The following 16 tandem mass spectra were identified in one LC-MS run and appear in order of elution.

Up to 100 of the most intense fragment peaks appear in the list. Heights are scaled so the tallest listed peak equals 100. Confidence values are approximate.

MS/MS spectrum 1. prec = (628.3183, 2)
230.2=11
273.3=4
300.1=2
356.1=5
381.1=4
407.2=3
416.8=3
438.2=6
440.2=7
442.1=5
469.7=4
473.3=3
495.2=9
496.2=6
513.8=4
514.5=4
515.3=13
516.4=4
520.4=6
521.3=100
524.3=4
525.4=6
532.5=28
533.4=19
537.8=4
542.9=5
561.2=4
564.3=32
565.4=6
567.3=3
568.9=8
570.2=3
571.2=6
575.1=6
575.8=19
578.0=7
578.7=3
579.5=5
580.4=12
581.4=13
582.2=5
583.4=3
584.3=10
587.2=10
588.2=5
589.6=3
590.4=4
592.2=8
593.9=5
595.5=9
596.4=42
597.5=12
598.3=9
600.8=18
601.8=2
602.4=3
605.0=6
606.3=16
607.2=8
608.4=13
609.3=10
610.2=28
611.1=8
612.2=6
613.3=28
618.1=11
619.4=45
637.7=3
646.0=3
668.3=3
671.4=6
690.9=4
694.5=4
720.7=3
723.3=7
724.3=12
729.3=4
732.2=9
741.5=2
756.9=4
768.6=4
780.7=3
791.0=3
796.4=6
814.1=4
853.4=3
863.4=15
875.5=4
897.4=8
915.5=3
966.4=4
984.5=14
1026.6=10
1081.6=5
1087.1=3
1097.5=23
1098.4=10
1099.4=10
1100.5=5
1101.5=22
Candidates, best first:
* (+229.16)-YMSGQTSPR | 0.90
Elemental formula: C50[13C]4H87N14[15N]O17S
Fragment ions:
b2 524.3
y5-H2O 570.2
prec-H2O++ 619.4
b4 668.3
y7 732.2
b5 796.4
y8 863.4
b6 897.4
b7-H2O 966.4
b7 984.5
b8 1081.6

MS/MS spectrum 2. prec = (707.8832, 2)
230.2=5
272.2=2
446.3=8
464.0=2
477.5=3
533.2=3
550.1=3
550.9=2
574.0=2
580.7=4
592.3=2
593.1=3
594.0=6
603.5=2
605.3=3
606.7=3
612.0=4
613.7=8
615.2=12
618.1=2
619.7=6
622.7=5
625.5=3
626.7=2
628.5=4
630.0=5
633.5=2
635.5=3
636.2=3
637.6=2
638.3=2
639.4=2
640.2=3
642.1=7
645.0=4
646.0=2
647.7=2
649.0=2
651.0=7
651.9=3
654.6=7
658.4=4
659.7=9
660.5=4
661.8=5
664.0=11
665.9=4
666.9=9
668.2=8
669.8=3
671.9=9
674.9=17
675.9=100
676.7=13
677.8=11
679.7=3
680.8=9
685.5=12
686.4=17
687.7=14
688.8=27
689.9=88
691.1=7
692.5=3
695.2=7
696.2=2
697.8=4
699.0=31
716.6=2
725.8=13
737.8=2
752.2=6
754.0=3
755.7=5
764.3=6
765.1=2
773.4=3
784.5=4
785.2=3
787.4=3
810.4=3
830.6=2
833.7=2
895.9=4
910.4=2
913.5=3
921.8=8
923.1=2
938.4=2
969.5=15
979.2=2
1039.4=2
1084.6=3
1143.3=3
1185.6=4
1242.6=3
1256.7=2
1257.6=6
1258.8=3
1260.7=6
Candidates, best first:
* (+229.16)-TDSYNQTK(+229.16) | 0.90
Elemental formula: C55[13C]8H101N13[15N]2O21
Fragment ions:
b2 446.3
y2 477.5
b3 533.2
y3 605.3
prec-H2O++ 699.0
b5 810.4
b6 938.4
y6 969.5
b7 1039.4
y7 1084.6

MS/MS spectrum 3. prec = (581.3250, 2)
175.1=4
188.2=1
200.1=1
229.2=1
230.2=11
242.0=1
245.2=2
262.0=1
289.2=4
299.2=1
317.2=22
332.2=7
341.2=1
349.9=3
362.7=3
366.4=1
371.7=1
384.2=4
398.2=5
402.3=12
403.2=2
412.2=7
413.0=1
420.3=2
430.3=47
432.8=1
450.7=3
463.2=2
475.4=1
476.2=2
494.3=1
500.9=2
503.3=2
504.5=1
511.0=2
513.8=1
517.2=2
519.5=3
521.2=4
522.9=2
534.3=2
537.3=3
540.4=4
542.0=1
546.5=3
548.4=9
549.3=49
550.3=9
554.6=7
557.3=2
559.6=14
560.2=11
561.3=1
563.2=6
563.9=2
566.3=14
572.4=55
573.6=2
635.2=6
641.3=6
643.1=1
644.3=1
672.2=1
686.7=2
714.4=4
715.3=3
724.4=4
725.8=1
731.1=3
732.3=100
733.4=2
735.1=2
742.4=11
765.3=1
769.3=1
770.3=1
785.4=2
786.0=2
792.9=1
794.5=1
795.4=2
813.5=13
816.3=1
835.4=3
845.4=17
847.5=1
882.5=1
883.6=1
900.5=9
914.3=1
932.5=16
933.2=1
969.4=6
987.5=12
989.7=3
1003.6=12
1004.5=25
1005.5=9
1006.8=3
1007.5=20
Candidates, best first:
* (+229.16)-SLPGGTASSR | 0.99
Elemental formula: C45[13C]4H85N14[15N]O17
Fragment ions:
y1 175.1
a1 289.2
b1 317.2
y3-NH3 332.2
a2 402.3
b2-H2O 412.2
b2 430.3
y5 521.2
y6-H2O 560.2
b4-H2O 566.3
prec-H2O++ 572.4
b5 641.3
b6-H2O 724.4
y8 732.3
y8 isotope 733.4
b6 742.4
b7-H2O 795.4
b7 813.5
y9 845.4
b8 900.5
b9 987.5

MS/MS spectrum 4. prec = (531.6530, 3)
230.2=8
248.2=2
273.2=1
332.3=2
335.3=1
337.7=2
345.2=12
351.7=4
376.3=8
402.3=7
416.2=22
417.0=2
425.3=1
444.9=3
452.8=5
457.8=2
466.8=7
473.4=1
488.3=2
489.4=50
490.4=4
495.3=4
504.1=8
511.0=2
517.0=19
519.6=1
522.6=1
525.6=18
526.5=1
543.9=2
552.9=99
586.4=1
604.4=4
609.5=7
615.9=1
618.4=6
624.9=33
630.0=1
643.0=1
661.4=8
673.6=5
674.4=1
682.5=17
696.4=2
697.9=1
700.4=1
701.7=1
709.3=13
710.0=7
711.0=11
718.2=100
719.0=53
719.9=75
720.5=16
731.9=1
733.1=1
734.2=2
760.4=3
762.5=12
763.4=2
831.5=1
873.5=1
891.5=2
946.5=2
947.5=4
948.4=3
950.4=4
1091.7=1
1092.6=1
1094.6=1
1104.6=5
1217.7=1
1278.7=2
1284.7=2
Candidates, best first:
* (+229.16)-DK(+229.16)ETGDIK(+229.16) | 0.99
Elemental formula: C61[13C]12H124N13[15N]3O22
Fragment ions:
b1 345.2
b2++ 351.7
y1 376.3
b3++ 416.2
b4-H2O++ 457.8
b4++ 466.8
y2 489.4
y2 isotope 490.4
b5++ 495.3
prec-H2O+++ 525.6
b6++ 552.9
y3 604.4
b7++ 609.5
y7++ 624.9
y4 661.4
y5 762.5
y5 isotope 763.4
y6 891.5
b6 1104.6
b7 1217.7

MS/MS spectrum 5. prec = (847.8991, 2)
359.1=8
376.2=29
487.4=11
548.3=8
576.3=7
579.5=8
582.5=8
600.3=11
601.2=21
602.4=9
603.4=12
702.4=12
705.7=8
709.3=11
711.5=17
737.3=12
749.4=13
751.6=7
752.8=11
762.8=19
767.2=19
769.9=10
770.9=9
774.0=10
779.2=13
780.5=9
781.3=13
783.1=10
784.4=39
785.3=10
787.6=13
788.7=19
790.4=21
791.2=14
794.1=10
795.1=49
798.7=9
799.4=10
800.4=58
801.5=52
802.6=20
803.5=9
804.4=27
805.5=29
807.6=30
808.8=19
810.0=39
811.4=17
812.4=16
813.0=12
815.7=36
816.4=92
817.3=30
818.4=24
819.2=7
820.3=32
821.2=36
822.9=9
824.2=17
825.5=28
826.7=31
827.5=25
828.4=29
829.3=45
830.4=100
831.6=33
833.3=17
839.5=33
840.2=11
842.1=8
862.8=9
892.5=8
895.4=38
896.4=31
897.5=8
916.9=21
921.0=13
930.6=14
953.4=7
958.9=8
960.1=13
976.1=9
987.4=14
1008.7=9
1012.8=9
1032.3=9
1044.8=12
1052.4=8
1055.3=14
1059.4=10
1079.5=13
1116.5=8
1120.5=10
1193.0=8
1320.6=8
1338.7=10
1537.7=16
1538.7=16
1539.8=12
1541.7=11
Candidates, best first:
* (+229.16)-EGC(+57.02)GFDYC(+57.02)TK(+229.16) | 0.90
Elemental formula: C67[13C]8H113N15[15N]2O23S2
Fragment ions:
y1 376.2
a3 548.3
b3 576.3
y4 800.4
b6 895.4

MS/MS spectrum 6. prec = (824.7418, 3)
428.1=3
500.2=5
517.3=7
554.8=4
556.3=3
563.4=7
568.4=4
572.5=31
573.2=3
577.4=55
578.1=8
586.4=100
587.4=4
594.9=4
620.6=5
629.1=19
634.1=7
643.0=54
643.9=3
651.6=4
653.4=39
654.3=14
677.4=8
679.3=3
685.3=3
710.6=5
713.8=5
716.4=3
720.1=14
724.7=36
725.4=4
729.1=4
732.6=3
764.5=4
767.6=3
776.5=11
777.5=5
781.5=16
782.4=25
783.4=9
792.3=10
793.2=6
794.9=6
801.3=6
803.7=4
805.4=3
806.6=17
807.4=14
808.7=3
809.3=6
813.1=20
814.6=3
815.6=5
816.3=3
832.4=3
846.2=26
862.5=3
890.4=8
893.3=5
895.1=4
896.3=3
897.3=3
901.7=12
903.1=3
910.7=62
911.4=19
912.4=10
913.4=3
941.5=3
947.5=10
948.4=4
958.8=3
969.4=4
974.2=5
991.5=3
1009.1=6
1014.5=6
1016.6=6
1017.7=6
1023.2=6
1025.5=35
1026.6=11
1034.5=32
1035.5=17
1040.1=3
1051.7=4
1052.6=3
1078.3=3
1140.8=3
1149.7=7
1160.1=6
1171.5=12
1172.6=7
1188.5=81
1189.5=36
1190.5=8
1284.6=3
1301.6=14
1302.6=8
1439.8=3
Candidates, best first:
* (+229.16)-SSLC(+57.02)VNGSHIYNEEPQGPVR | 0.99
Elemental formula: C102[13C]4H167N30[15N]O35S
Fragment ions:
b3 517.3
y5 556.3
b9++ 586.4
y10++ 594.9
b10++ 643.0
y6 653.4
y6 isotope 654.3
b4 677.4
y12++ 720.1
b11++ 724.7
b5 776.5
b5 isotope 777.5
b12++ 781.5
y7 782.4
y7 isotope 783.4
y14++ 792.3
b13++ 846.2
b6 890.4
b14++ 910.7
y8 911.4
y8 isotope 912.4
b7 947.5
b7 isotope 948.4
y9 1025.5
y9 isotope 1026.6
b8 1034.5
b8 isotope 1035.5
b19++ 1149.7
b9 or y10-NH3 1171.5
y10 1188.5
y10 isotope 1189.5
y11 1301.6
y11 isotope 1302.6

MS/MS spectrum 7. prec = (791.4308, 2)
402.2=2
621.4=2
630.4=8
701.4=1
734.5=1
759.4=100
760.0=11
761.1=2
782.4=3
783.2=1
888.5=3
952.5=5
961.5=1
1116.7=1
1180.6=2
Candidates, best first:
* (+229.16)-GDIDAM(+15.99)ISSAK(+229.16) | 0.90
Elemental formula: C61[13C]8H118N14[15N]2O23S
Fragment ions:
b2 402.2
y4 621.4
b4 630.4
b5 701.4
prec-H2O++ 782.4
y7 952.5
b7 961.5
y9 1180.6

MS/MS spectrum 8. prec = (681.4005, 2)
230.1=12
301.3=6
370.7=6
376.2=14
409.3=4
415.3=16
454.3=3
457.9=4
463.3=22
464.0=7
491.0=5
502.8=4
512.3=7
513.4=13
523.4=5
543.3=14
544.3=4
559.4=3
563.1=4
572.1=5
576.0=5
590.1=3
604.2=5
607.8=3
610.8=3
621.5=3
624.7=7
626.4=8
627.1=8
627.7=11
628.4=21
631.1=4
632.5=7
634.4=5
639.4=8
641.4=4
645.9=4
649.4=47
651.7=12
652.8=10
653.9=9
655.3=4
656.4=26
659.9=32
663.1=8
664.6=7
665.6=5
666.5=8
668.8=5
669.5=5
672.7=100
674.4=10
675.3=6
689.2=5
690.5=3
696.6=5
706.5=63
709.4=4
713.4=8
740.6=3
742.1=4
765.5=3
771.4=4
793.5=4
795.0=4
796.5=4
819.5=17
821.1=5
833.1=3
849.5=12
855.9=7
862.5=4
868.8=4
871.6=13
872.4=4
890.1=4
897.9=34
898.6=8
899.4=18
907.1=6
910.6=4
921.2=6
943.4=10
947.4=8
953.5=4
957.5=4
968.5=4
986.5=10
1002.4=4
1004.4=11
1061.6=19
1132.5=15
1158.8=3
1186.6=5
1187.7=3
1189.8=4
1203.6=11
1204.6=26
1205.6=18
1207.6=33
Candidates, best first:
* (+229.16)-ANQLGWSK(+229.16) | 0.99
Elemental formula: C56[13C]8H102N14[15N]2O16
Fragment ions:
b1 301.3
y1 376.2
b2 415.3
y2 463.3
b3 543.3
b3 isotope 544.3
a4 628.4
b4-NH3 639.4
y3 649.4
b4 656.4
prec-H2O++ 672.7
y4 706.5
b5 713.4
y5 819.5
b6 899.4
y6 947.4
b7-H2O 968.5
b7 986.5
y7 1061.6

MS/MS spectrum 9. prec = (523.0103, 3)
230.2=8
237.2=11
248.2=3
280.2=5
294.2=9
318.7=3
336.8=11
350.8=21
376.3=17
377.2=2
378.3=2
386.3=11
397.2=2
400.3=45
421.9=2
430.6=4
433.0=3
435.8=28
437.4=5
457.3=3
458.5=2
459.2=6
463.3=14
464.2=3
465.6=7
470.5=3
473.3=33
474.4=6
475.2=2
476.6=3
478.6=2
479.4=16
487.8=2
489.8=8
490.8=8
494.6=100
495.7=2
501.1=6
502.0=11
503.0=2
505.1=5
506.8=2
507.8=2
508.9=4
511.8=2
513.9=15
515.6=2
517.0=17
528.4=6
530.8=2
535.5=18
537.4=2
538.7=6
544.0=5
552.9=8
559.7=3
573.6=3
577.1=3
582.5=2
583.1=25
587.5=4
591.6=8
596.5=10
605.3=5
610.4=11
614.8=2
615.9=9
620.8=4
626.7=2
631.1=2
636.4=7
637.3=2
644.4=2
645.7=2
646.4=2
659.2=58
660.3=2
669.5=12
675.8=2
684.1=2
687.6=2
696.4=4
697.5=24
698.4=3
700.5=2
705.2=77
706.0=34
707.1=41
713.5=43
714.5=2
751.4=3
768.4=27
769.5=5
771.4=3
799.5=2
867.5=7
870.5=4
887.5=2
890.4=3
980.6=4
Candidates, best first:
* (+229.16)-K(+229.16)IVASFSK(+229.16) | 0.99
Elemental formula: C65[13C]12H130N13[15N]3O17
Fragment ions:
b1++ 294.2
b2++ 350.8
y1 376.3
y1 isotope 377.2
b3++ 400.3
b4++ 435.8
y2 463.3
y2 isotope 464.2
b5++ 479.4
y7++ 490.8
prec-H2O+++ 517.0
b6++ 552.9
b7++ 596.5
y3 610.4
y4 697.5
y4 isotope 698.4
b2 700.5
y5 768.4
y5 isotope 769.5
y6 867.5
y7 980.6

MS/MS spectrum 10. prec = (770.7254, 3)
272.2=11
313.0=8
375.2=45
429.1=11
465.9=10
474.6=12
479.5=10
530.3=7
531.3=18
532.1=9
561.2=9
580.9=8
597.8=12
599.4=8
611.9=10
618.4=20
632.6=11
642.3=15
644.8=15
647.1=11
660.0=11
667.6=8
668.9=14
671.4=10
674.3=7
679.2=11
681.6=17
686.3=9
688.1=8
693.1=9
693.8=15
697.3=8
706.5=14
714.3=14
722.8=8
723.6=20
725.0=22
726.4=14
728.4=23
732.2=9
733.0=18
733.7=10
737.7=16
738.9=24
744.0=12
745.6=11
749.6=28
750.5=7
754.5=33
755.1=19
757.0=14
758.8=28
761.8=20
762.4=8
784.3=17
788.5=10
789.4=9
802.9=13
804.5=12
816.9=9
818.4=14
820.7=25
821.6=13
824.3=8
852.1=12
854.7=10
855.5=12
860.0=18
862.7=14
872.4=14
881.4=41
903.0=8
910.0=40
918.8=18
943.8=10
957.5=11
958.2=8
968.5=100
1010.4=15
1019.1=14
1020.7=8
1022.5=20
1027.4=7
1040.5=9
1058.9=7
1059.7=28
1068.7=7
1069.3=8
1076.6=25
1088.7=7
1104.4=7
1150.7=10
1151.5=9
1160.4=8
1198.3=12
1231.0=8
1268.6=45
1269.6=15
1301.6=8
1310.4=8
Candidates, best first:
* (+229.16)-TTLENC(+57.02)VLQC(+57.02)ETTGVTVR | 0.90
Elemental formula: C92[13C]4H165N26[15N]O34S2
Fragment ions:
y3 375.2
y5 531.3
b8++ 580.9
y11++ or y6 632.6
b9++ 644.8
b4 674.3
b10++ 725.0
b5 788.5
b13-H2O++ 881.4
b14-H2O++ 910.0
b15++ 968.5
b16++ 1019.1
y9 1022.5
b17++ 1068.7
y10 1150.7
y10 isotope 1151.5
b8 1160.4

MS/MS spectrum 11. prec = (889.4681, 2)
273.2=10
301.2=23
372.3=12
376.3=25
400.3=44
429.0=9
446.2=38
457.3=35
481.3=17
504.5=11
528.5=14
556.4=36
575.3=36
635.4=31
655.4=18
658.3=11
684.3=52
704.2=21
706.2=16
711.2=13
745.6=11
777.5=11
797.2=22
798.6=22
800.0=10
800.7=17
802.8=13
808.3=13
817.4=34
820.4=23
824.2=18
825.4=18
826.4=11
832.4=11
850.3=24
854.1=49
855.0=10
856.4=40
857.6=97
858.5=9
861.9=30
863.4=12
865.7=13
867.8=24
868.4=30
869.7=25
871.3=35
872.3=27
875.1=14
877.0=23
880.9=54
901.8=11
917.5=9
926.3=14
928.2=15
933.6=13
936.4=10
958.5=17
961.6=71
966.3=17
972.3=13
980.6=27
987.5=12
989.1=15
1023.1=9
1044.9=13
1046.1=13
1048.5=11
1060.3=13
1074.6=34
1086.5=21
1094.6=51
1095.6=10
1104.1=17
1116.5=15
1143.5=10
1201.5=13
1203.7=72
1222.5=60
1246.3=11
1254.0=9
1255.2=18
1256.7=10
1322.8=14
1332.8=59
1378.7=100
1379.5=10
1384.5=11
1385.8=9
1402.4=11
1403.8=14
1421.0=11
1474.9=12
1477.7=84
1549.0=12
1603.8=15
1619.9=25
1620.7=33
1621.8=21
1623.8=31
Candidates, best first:
* (+229.16)-AVGVQNYLEEAAER | 0.99
Elemental formula: C74[13C]4H125N20[15N]O26
Fragment ions:
a1 273.2
b1 301.2
a2 372.3
b2 400.3
y4 446.2
b3 457.3
b4 556.4
y5 575.3
b5 684.3
y6 704.2
y7 817.4
prec-H2O++ 880.9
a7 933.6
b7 961.6
y8 980.6
b8 1074.6
y9 1094.6
y9 isotope 1095.6
b9 1203.7
y10 1222.5
b10 1332.8
y12 1378.7
y12 isotope 1379.5
b11 1403.8
b12 1474.9
y13 1477.7
b13 1603.8

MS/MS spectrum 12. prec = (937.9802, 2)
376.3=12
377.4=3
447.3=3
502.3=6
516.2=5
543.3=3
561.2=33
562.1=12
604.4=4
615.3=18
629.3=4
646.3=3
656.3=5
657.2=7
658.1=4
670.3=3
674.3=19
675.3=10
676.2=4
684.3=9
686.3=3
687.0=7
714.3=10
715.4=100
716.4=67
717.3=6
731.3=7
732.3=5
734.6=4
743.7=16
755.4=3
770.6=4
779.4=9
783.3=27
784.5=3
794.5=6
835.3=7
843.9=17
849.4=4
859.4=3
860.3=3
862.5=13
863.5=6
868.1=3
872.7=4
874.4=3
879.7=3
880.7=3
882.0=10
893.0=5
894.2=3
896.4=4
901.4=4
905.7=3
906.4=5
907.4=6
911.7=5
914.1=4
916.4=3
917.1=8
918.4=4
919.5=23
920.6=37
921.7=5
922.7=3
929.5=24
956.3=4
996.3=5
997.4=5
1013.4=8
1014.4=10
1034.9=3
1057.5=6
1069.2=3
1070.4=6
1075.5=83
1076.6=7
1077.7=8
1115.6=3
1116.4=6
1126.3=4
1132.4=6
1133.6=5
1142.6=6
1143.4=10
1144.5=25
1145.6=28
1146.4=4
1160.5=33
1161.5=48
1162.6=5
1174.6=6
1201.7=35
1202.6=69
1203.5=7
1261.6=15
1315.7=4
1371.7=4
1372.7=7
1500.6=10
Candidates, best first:
* (+42.01)-M(+15.99)EANGLGPQGFPELK(+229.16) | 0.99
Elemental formula: C80[13C]4H132N19[15N]O26S
Fragment ions:
y1 376.3
y1 isotope 377.4
b5 561.2
b5 isotope 562.1
a6 646.3
b6-H2O 656.3
b6-NH3 657.2
b6 674.3
b6 isotope 675.3
b7-NH3 714.3
y4 715.4
b7 731.3
y12++ 743.7
y13++ 779.4
y5 862.5
y5 isotope 863.5
y6 919.5
b9 956.3
b10-NH3 996.3
b10 1013.4
b11-H2O 1142.6
b11-NH3 1143.4
b11 1160.5
y9 1201.7

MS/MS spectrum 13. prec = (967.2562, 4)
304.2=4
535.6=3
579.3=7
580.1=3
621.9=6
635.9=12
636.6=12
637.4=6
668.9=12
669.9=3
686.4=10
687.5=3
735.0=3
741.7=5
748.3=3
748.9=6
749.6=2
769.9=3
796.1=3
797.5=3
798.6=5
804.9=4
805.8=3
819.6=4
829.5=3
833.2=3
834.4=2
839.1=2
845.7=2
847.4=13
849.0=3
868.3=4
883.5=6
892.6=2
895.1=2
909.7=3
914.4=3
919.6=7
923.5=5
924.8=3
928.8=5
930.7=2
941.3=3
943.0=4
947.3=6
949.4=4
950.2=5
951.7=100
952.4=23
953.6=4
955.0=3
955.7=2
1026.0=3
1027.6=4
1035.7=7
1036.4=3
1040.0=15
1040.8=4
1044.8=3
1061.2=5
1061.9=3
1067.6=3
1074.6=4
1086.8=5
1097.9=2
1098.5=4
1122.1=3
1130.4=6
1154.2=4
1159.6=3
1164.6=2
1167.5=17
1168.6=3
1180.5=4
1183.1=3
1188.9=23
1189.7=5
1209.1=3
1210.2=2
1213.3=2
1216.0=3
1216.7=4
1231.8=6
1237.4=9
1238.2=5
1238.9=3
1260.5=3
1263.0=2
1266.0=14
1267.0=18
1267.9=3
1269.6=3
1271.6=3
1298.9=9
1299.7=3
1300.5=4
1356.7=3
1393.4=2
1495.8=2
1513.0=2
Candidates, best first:
* (+229.16)-VLEDNK(+229.16)LPGAIC(+57.02)SLTC(+57.02)GGADIGTAM(+15.99)AK(+229.16)DER | 0.90
Elemental formula: C154[13C]12H280N41[15N]3O54S3
Fragment ions:
y2 304.2
b7++ 635.9
y10++ 668.9
b4 686.4
b4 isotope 687.5
y5-H2O 829.5
y5 847.4
b20++ 1266.0
y23++ 1298.9
b10 1495.8

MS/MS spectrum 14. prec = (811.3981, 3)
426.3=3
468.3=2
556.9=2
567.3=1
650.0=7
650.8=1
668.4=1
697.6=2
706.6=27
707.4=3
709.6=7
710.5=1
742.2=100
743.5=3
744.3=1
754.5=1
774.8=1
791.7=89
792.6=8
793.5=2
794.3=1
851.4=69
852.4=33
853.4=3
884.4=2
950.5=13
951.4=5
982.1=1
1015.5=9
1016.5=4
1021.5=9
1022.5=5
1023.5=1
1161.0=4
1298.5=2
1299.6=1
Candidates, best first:
* (+229.16)-QYFSEMPWLAVPYTDEAR | 0.90
Elemental formula: C110[13C]4H163N24[15N]O32S
Fragment ions:
y7++ 426.3
b8++ 650.0
b9-H2O++ 697.6
b9++ 706.6
y12++ 709.6
b10++ 742.2
b11++ 791.7
y7 851.4
y7 isotope 852.4
b5 884.4
y8 950.5
y8 isotope 951.4
b6 1015.5
b6 isotope 1016.5
y9 1021.5
y9 isotope 1022.5

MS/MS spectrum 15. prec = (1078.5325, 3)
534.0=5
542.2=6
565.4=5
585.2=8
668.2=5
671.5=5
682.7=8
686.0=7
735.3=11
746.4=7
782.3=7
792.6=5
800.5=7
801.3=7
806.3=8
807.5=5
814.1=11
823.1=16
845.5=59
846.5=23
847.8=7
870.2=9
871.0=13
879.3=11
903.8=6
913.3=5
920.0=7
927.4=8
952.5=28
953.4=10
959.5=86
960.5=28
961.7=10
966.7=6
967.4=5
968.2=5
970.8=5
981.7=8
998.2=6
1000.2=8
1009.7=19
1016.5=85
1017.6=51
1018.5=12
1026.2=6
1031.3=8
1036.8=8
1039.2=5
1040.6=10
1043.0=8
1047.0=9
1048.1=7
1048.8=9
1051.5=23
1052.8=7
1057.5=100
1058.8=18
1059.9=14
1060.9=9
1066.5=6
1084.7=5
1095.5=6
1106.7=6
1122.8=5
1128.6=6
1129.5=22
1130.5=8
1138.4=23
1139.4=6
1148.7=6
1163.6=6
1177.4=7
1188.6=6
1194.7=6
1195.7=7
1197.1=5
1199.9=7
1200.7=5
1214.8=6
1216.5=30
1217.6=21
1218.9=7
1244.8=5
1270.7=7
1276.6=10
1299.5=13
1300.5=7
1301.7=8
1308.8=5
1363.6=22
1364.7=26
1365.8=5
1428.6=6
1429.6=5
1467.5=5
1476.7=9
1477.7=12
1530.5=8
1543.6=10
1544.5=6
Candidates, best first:
* (+229.16)-ATENTVNPC(+57.02)PDDTLISFLPLAHM(+15.99)FER | 0.99
Elemental formula: C139[13C]4H222N35[15N]O45S2
Fragment ions:
y5 735.3
b5 746.4
y6 806.3
b13-H2O++ 814.1
b13++ 823.1
b6 845.5
b6 isotope 846.5
b14++ 879.3
b7 959.5
b7 isotope 960.5
y17++ 1009.7
y8 1016.5
y8 isotope 1017.6
y9 1129.5
y9 isotope 1130.5
y19++ 1138.4
b9 1216.5
b9 isotope 1217.6
y10 1276.6
y11 1363.6
b11 1428.6
b11 isotope 1429.6
y12 1476.7
b12 1543.6
b12 isotope 1544.5

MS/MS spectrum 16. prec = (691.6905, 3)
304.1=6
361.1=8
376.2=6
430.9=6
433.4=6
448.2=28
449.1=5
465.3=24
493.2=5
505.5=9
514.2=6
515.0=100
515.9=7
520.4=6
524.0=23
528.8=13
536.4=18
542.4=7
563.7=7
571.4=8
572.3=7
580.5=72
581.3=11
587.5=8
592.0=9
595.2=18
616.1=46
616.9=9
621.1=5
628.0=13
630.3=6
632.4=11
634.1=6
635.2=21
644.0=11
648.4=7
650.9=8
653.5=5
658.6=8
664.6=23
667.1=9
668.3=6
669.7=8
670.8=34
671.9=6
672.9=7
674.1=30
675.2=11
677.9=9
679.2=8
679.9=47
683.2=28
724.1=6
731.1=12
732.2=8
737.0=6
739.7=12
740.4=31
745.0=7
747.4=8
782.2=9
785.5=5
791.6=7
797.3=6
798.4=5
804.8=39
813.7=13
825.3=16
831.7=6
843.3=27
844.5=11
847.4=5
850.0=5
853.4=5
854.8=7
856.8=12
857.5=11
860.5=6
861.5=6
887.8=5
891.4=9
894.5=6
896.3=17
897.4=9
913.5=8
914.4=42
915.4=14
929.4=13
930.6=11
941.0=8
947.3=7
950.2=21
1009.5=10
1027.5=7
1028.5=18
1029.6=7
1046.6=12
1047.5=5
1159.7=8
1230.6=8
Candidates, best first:
* (+229.16)-FAADIISVLAM(+15.99)TM(+15.99)SGER | 0.99
Elemental formula: C86[13C]4H150N21[15N]O29S2
Fragment ions:
y2 304.1
y3 361.1
y4 or b2 448.2
b8++ 524.0
y10++ 563.7
b9++ 580.5
y5 595.2
b10++ 616.1
y6-NH3 679.2
b12-H2O++ 731.1
b5 747.4
y15++ or b13++ 813.7
y7-H2O 825.3
y7 843.3
y7 isotope 844.5
b14++ 856.8
b6 860.5
y8-H2O 896.3
y8-H2O isotope 897.4
y8 914.4
y8 isotope 915.4
b7-H2O 929.4
b16++ 950.2
y9 1027.5
b8 1046.6
b8 isotope 1047.5
b9 1159.7
b10 1230.6

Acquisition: This one is from Homo sapiens. The sample: fraction: 18. The protease here was trypsin. The mass spectrometer used was Orbitrap Fusion Lumos, with CID as the fragmentation method. The fragment scans are low resolution (about ±0.5 m/z).